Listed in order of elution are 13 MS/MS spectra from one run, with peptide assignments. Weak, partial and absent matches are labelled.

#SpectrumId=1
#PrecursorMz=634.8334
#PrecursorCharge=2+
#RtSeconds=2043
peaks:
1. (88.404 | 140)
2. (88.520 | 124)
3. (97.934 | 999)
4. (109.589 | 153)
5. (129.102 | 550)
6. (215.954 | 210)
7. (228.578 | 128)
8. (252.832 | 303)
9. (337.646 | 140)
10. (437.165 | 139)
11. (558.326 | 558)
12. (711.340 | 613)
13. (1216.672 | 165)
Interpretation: RLNPDDPADKK
Confidence: about even, 60%
Ion assignments: 558.326 y5, 711.340 b6, 129.102 y1-H2O

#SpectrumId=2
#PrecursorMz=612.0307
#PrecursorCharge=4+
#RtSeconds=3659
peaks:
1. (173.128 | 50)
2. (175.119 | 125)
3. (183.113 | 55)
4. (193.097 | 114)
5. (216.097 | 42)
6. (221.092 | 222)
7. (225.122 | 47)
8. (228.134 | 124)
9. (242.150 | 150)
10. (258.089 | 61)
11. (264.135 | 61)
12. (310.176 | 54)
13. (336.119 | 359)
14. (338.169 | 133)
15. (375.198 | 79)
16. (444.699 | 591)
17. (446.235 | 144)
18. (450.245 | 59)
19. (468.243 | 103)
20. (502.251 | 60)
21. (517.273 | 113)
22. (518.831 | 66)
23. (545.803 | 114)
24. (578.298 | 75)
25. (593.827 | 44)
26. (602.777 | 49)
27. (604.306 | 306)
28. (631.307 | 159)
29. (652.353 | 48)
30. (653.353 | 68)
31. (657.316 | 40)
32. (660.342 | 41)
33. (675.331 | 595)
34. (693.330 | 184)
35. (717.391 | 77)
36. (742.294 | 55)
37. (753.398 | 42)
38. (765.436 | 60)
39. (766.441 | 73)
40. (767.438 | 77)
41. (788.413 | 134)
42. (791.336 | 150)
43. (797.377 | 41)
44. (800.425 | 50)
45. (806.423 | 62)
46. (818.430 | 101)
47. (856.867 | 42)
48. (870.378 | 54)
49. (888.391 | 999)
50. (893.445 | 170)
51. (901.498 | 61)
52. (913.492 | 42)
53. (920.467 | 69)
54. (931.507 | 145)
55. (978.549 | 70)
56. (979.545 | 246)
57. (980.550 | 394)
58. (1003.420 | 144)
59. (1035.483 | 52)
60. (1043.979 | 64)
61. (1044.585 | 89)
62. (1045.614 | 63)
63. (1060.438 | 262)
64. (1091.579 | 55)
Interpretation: INMTSEGHTFHENETLSAAAER
Confidence: highly likely, 90%
PTMs: none; Precursor mass error: -3.7 ppm
Ion assignments: 175.119 y1, 375.198 y3, 446.235 y4, 517.273 y5, 604.306 y6, 717.391 y7, 818.430 y8, 1043.979 y19^2+, 228.134 b2, 870.378 b8, 800.425 y8-H2O

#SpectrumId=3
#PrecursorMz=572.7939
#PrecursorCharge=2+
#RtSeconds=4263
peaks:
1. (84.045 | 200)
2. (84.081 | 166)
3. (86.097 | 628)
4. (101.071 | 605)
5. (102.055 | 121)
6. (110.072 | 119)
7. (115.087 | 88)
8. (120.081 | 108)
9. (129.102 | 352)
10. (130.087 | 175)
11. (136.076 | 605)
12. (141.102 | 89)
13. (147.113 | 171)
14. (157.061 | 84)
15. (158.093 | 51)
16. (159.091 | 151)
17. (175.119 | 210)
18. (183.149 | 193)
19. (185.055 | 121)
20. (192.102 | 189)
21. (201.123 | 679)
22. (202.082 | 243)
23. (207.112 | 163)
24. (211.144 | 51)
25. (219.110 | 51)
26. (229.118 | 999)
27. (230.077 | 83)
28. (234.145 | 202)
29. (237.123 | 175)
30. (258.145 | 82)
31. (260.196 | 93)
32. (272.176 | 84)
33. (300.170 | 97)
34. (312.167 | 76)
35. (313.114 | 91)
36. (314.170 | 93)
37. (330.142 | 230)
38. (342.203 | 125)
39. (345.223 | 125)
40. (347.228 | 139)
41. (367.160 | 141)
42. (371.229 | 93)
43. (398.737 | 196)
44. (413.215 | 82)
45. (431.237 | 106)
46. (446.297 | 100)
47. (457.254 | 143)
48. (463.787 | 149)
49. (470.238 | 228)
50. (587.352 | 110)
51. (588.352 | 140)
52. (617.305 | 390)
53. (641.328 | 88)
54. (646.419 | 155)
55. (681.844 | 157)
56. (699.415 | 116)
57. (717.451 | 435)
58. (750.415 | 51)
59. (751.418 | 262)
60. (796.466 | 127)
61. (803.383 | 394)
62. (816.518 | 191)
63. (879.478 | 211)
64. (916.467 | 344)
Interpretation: VELWFGHEK
Confidence: almost certain, 99%
PTMs: none; Precursor mass error: +1.7 ppm; From protein: C2 domain-containing protein (NEMVEDRAFT_v1g98802, A7RZG6); Protein positions: 645-653; Species: Nematostella vectensis
Ion assignments: 147.113 y1, 413.215 y3, 470.238 y4, 617.305 y5, 803.383 y6, 916.467 y7, 229.118 b2, 342.203 b3, 129.102 y1-H2O, 130.087 y1-NH3, 258.145 y2-H2O, 201.123 a2, 84.045 imm E-H2O, 84.081 imm K-NH3, 86.097 imm L/I, 102.055 imm E, 110.072 imm H, 120.081 imm F, 159.091 imm W

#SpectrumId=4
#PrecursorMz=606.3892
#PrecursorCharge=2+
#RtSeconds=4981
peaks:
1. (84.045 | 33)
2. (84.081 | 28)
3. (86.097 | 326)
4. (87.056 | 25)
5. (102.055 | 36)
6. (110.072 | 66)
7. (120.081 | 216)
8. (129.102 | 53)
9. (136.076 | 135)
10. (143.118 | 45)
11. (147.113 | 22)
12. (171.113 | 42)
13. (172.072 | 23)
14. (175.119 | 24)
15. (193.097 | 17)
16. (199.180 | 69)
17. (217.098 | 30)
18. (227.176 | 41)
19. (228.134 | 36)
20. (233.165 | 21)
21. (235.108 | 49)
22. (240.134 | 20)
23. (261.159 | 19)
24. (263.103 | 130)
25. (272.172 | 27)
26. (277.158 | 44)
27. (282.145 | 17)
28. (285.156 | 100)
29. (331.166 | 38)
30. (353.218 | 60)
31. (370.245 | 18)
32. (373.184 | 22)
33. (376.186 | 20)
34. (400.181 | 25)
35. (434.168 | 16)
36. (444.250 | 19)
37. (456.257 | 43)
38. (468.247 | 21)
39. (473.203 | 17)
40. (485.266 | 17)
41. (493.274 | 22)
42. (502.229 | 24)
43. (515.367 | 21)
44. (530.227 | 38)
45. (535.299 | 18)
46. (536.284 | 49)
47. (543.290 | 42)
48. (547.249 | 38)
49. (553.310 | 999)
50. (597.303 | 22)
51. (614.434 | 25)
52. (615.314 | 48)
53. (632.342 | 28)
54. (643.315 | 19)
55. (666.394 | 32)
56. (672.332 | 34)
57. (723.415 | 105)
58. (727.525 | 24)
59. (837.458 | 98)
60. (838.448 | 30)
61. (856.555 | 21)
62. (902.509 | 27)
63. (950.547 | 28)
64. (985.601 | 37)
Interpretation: ILEELVVLRK
Confidence: almost certain, 99%
PTMs: none; Precursor mass error: -0.9 ppm; From protein: Peptidase M3A/M3B catalytic domain-containing protein (NEMVEDRAFT_v1g178888, A7RJZ8); Protein positions: 241-250; Species: Nematostella vectensis
Ion assignments: 147.113 y1, 515.367 y4, 614.434 y5, 727.525 y6, 856.555 y7, 985.601 y8, 227.176 b2, 485.266 b4, 129.102 y1-H2O, 199.180 a2, 84.045 imm E-H2O, 84.081 imm K-NH3, 86.097 imm L/I, 102.055 imm E

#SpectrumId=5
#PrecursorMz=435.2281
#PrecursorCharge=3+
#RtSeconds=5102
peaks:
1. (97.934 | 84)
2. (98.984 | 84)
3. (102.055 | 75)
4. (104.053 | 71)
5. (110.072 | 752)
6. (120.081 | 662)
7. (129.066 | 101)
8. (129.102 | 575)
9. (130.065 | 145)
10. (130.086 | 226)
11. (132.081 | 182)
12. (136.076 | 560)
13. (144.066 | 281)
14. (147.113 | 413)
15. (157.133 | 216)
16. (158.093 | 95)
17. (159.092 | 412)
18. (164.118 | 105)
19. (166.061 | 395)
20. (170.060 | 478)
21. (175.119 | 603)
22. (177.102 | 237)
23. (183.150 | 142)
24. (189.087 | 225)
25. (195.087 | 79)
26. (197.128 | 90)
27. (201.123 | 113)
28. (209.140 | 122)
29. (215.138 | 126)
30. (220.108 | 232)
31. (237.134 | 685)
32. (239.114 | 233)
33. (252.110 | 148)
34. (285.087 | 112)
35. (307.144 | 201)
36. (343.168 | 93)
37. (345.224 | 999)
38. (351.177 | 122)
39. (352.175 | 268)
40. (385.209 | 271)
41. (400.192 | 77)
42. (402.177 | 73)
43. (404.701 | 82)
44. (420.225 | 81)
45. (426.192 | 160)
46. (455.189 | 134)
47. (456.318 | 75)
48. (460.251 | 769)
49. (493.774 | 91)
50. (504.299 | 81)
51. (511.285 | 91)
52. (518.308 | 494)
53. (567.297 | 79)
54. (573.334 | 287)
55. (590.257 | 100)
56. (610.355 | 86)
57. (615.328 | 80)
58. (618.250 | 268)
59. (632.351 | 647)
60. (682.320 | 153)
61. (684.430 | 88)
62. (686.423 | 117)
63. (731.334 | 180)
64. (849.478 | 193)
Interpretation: DTTHYLLDGLR
Confidence: almost certain, 99%
PTMs: none; Precursor mass error: +4.3 ppm
Ion assignments: 175.119 y1, 345.224 y3, 460.251 y4, 573.334 y5, 686.423 y6, 849.478 y7, 493.774 y8^2+, 455.189 b4, 618.250 b5, 731.334 b6, 158.093 y1-NH3, 189.087 a2, 590.257 a5, 402.177 internal THY, 110.072 imm H, 136.076 imm Y

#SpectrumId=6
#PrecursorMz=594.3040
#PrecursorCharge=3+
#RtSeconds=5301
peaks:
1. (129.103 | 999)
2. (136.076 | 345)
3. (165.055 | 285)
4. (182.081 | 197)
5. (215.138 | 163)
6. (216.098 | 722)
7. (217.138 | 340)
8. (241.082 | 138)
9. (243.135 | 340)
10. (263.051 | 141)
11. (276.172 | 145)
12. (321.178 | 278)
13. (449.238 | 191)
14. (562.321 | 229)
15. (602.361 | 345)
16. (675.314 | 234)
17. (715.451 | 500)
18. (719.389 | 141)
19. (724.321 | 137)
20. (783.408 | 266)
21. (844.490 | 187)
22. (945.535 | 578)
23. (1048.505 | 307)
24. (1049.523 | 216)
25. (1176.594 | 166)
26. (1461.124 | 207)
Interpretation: SQELFKELDEIQSSK
Confidence: highly likely, 90%
PTMs: none; Precursor mass error: +0.6 ppm; From protein: (S)-3-amino-2-methylpropionate transaminase (NEMVEDRAFT_v1g227385, A7SPT6); Protein positions: 10-24; Species: Nematostella vectensis
Ion assignments: 321.178 y3, 449.238 y4, 562.321 y5, 783.408 y13^2+, 216.098 b2, 129.103 y1-H2O

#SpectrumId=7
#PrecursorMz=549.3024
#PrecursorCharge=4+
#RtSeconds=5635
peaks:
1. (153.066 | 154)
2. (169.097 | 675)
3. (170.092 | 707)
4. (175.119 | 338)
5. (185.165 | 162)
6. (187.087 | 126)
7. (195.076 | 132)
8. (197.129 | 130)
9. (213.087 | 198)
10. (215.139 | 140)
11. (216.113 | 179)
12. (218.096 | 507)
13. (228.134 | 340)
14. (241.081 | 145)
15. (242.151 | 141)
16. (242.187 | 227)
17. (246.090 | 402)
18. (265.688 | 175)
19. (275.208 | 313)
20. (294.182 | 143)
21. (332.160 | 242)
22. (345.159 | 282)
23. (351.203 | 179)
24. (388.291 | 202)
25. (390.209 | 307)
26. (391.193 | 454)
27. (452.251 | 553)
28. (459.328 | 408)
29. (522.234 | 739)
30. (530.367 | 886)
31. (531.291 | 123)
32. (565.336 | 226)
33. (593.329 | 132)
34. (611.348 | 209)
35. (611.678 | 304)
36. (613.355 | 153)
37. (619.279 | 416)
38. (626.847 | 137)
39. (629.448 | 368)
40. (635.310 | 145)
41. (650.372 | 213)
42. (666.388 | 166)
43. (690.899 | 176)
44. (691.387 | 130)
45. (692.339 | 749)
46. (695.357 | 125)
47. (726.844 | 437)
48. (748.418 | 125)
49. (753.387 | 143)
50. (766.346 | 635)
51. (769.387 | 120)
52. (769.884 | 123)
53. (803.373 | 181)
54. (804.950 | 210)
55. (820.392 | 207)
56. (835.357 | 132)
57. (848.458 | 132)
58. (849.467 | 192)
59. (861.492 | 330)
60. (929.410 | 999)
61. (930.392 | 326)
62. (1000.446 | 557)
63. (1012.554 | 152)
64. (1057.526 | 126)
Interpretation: NMVQLLDKHEDEIVAALKK
Confidence: almost certain, 99%
PTMs: none; Precursor mass error: -1.0 ppm; From protein: Aldehyde dehydrogenase domain-containing protein (NEMVEDRAFT_v1g170078, A7SFM8); Protein positions: 36-54; Species: Nematostella vectensis
Ion assignments: 275.208 y2, 388.291 y3, 459.328 y4, 530.367 y5, 265.688 y5^2+, 626.847 y11^2+, 690.899 y12^2+, 804.950 y14^2+, 861.492 y15^2+, 650.372 y17^3+, 246.090 b2, 345.159 b3, 726.844 b12^2+, 218.096 a2, 242.151 internal VAA
Looks chimeric with: EEGFKFDETLTGFK, 3+, precursor 549.94. Ions: 294.182 y2, 351.203 y3, 452.251 y4, 565.336 y5, 1057.526 y9

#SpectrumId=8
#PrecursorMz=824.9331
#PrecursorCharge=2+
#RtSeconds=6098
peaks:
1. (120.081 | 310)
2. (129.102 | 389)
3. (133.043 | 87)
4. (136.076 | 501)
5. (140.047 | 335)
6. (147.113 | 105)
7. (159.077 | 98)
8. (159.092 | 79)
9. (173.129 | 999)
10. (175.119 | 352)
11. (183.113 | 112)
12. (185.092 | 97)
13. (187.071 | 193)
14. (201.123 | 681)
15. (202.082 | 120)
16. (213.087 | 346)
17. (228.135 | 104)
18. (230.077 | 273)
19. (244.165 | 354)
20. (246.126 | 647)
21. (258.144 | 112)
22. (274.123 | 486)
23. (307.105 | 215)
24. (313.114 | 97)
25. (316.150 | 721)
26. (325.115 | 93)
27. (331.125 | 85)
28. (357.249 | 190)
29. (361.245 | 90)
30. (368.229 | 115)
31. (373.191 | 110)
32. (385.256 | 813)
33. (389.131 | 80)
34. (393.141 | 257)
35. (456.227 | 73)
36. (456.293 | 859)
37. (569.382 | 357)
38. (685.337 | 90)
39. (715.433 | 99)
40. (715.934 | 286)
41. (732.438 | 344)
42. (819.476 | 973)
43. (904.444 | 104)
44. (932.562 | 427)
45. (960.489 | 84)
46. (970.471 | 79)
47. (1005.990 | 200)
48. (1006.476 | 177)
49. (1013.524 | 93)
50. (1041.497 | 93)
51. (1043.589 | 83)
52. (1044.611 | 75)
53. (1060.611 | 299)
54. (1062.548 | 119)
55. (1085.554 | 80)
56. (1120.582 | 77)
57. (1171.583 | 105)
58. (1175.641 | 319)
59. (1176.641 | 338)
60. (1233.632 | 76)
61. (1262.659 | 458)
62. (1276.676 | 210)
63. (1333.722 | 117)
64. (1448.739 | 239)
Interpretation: SLDASDQLSYIAPLR
Confidence: almost certain, 99%
PTMs: none; Precursor mass error: +2.9 ppm; From protein: TOG domain-containing protein (NEMVEDRAFT_v1g168356, A7SAH1); Protein positions: 878-892; Species: Nematostella vectensis
Ion assignments: 175.119 y1, 385.256 y3, 456.293 y4, 569.382 y5, 732.438 y6, 819.476 y7, 932.562 y8, 1060.611 y9, 1175.641 y10, 1262.659 y11, 1333.722 y12, 1448.739 y13, 201.123 b2, 316.150 b3, 368.229 y3-NH3, 1043.589 y9-NH3, 183.113 b2-H2O, 173.129 a2, 159.077 internal AS, 187.071 internal DA, 313.114 internal SDQ-H2O, 331.125 internal SDQ, 389.131 internal DASD, 136.076 imm Y, 1176.641 y10 isotope

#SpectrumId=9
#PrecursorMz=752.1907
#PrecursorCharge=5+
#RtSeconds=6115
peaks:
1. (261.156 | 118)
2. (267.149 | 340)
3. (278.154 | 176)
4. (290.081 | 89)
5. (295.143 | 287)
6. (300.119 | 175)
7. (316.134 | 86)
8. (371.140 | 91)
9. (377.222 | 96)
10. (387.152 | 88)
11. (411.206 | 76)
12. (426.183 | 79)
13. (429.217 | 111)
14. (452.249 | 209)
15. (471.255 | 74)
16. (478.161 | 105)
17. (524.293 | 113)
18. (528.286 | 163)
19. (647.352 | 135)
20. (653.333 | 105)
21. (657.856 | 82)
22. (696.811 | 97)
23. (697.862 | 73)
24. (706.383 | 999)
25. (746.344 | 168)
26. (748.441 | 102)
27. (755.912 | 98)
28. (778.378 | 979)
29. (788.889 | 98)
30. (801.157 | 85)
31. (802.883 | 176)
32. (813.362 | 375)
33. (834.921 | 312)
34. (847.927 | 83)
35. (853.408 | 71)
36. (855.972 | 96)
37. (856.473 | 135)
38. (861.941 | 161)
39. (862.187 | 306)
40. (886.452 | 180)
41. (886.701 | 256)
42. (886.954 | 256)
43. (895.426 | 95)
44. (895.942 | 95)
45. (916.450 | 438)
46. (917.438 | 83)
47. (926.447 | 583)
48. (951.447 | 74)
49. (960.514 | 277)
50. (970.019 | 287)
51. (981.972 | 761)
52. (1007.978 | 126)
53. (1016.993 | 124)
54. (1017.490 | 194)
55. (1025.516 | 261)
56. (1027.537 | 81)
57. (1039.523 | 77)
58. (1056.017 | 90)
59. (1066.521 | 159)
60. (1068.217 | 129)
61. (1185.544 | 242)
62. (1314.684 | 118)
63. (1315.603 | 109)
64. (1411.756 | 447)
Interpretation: TIVGSVSEFC[+57.0215]LHHTHIPMSIVPPEKPDGLGFINK
Confidence: highly likely, 90%
PTMs: carbamidomethylation on C10; Precursor mass error: +0.1 ppm; From protein: UspA domain-containing protein (NEMVEDRAFT_v1g240837, A7RUT2); Protein positions: 133-166; Species: Nematostella vectensis
Ion assignments: 261.156 y2, 748.441 y7, 960.514 y9, 657.856 y12^2+, 1411.756 y13, 706.383 y13^2+, 471.255 y13^3+, 755.912 y14^2+, 855.972 y16^2+, 970.019 y18^2+, 853.408 b15^2+, 697.862 y13-NH3^2+, 316.134 internal PMS, 429.217 internal IPMS, 452.249 internal PPEK, 528.286 internal PMSIV, 856.473 y16^2+ isotope

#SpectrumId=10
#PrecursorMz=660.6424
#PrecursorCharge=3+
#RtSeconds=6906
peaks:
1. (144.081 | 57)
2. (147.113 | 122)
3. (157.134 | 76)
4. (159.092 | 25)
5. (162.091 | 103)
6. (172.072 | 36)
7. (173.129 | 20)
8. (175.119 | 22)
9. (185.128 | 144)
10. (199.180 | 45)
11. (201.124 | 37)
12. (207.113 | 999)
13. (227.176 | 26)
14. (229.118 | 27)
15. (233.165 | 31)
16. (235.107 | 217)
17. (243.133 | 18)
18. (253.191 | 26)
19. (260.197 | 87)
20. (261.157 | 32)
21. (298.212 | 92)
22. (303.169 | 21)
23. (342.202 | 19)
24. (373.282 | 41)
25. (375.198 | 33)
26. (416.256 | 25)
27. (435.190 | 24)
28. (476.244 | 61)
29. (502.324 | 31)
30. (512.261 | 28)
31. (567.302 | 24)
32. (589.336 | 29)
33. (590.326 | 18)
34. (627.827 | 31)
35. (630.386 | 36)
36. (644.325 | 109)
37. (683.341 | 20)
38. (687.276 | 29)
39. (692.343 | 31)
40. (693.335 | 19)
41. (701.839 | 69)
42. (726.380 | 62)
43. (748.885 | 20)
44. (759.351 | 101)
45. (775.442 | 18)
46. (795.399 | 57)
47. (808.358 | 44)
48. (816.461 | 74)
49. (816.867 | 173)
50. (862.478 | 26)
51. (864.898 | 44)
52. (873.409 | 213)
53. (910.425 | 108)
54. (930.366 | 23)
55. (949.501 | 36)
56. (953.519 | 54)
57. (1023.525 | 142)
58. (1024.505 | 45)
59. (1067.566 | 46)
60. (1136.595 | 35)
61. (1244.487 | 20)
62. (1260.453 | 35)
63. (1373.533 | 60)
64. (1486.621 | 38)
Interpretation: SFLDDDGYNHWQELLK
Confidence: almost certain, 99%
PTMs: none; Precursor mass error: -0.4 ppm; From protein: Importin-5 (NEMVEDRAFT_v1g235624, A7SKV7); Protein positions: 102-117; Species: Nematostella vectensis
Ion assignments: 147.113 y1, 260.197 y2, 373.282 y3, 502.324 y4, 630.386 y5, 816.461 y6, 953.519 y7, 1067.566 y8, 644.325 y10^2+, 701.839 y11^2+, 759.351 y12^2+, 816.867 y13^2+, 873.409 y14^2+, 235.107 b2, 693.335 y11-NH3^2+, 808.358 y13-NH3^2+, 864.898 y14-NH3^2+, 207.113 a2, 199.180 internal LL-CO, 201.124 internal LD-CO, 227.176 internal LL, 229.118 internal LD, 243.133 internal EL, 159.092 imm W

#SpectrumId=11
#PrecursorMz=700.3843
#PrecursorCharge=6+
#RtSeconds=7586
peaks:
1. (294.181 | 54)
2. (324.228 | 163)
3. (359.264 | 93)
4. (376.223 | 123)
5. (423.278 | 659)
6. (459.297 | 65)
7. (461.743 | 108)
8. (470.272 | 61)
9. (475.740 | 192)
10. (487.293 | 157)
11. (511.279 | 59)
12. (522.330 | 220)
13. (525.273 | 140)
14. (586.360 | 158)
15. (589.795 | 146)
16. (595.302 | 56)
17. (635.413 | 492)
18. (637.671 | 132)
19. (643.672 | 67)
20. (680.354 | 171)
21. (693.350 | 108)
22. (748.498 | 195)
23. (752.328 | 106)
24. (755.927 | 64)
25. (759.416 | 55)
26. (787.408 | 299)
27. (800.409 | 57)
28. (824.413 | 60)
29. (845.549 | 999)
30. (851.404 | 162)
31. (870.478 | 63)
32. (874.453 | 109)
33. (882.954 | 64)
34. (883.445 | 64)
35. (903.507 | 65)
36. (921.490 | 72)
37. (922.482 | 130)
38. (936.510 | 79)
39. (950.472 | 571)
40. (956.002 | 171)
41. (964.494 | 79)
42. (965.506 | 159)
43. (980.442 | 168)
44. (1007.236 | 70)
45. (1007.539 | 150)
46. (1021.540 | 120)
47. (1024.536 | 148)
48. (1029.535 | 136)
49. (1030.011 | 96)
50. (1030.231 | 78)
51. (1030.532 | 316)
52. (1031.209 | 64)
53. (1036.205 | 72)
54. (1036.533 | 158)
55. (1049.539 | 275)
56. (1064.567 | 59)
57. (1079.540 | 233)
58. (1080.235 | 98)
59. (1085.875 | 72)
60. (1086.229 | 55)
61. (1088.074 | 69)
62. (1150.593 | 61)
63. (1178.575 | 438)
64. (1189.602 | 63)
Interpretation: VVDRPGYYVEPTIVTGLKHDAEIVHTESFVPILYVLK
Confidence: highly likely, 90%
PTMs: none; Precursor mass error: +1.4 ppm
Ion assignments: 359.264 y3, 522.330 y4, 635.413 y5, 748.498 y6, 845.549 y7, 423.278 y7^2+, 870.478 y23^3+, 903.507 y24^3+, 1007.236 y27^3+, 470.272 b4, 787.408 b7, 950.472 b8, 475.740 b8^2+, 1049.539 b9, 525.273 b9^2+, 1178.575 b10, 589.795 b10^2+, 1036.205 b28^3+, 1150.593 b31^3+, 921.490 b17-H2O^2+, 759.416 a7, 922.482 a8, 1021.540 a9, 324.228 internal PIL, 376.223 internal LYV, 487.293 internal PILY, 586.360 internal PILYV, 1036.533 b28^3+ isotope

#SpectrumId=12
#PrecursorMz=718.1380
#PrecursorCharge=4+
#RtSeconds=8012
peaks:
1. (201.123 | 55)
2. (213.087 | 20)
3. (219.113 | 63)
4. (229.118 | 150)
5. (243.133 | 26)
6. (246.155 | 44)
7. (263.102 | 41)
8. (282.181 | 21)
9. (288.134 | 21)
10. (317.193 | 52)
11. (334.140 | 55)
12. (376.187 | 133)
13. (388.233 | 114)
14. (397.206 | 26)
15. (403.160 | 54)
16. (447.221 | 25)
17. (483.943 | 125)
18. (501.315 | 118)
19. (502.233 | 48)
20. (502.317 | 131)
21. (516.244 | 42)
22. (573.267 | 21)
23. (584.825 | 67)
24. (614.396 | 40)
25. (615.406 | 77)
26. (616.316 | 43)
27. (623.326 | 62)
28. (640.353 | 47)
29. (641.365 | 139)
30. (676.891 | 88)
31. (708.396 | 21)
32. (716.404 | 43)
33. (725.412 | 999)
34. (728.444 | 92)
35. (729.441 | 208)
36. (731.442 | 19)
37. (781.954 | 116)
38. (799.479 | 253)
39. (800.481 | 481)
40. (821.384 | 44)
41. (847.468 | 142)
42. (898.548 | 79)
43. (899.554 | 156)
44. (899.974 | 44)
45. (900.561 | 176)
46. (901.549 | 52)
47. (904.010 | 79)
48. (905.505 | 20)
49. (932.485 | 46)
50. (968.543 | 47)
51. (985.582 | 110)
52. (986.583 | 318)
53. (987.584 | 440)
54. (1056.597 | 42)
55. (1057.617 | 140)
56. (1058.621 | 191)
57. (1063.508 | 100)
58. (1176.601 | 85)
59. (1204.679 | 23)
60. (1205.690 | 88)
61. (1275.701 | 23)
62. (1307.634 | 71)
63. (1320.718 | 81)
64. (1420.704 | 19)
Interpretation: VKYSPDMLELMLPAISNLTLPPRDR
Confidence: highly likely, 90%
PTMs: none; Precursor mass error: -0.4 ppm; From protein: Aminopeptidase (NEMVEDRAFT_v1g240852, A7RUV9); Protein positions: 542-566; Species: Nematostella vectensis
Ion assignments: 640.353 y5, 584.825 y10^2+, 641.365 y11^2+, 676.891 y12^2+, 725.412 y13^2+, 483.943 y13^3+, 781.954 y14^2+, 847.468 y15^2+, 904.010 y16^2+, 968.543 y17^2+, 821.384 b7, 1063.508 b9, 1176.601 b10, 1307.634 b11, 1420.704 b12, 623.326 y5-NH3, 716.404 y13-H2O^2+, 282.181 internal LPA

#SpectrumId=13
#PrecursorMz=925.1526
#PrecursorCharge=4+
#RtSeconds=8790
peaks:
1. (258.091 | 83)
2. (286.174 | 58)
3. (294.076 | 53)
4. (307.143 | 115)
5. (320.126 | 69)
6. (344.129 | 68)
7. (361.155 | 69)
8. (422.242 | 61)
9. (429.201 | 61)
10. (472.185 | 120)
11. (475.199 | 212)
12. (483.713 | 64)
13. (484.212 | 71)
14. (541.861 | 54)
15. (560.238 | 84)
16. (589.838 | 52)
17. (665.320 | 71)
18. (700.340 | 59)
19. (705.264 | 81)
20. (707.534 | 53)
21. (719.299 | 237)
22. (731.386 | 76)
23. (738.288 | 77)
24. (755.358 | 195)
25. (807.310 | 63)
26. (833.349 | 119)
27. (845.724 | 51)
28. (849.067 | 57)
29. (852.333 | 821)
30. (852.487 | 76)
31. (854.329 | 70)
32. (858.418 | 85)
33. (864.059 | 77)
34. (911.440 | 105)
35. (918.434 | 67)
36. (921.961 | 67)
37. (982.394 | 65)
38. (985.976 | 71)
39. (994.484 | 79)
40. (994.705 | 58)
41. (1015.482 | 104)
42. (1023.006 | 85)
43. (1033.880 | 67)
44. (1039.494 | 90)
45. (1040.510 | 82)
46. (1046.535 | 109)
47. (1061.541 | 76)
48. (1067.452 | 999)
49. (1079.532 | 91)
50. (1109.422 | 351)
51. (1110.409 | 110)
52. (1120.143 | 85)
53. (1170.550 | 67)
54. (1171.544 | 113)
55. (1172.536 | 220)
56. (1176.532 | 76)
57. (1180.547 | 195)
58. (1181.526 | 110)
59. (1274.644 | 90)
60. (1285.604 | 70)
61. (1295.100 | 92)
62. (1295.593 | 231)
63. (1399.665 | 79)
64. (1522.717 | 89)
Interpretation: FPFC[+57.0215]DANPC[+57.0215]PMDQFEAYVNTIIPHNPAEDC[+57.0215]K
Confidence: highly likely, 90%
PTMs: carbamidomethylation on C4, carbamidomethylation on C9 and carbamidomethylation on C30; Precursor mass error: +0.8 ppm; From protein: Acid phosphatase (NEMVEDRAFT_v1g239170, A7RLP2); Protein positions: 410-440; Species: Nematostella vectensis
Ion assignments: 307.143 y2, 719.299 y6, 833.349 y7, 1067.452 y9, 1180.547 y10, 985.976 y17^2+, 1295.100 y22^2+, 738.288 b6, 852.333 b7, 1109.422 b9, 1172.536 y20-NH3^2+, 258.091 internal PC[+57.0215], 344.129 internal PMD, 472.185 internal PMDQ, 705.264 internal PFC[+57.0215]DAN, 1295.593 y22^2+ isotope

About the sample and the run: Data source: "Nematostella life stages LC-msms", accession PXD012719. Sampled organism(s): Nematostella vectensis. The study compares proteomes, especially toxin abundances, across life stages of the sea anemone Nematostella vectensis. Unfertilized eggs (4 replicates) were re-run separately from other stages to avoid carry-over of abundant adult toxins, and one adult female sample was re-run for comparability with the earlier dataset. Cleavage enzyme: trypsin. Spectra from Q Exactive, fragmentation method HCD.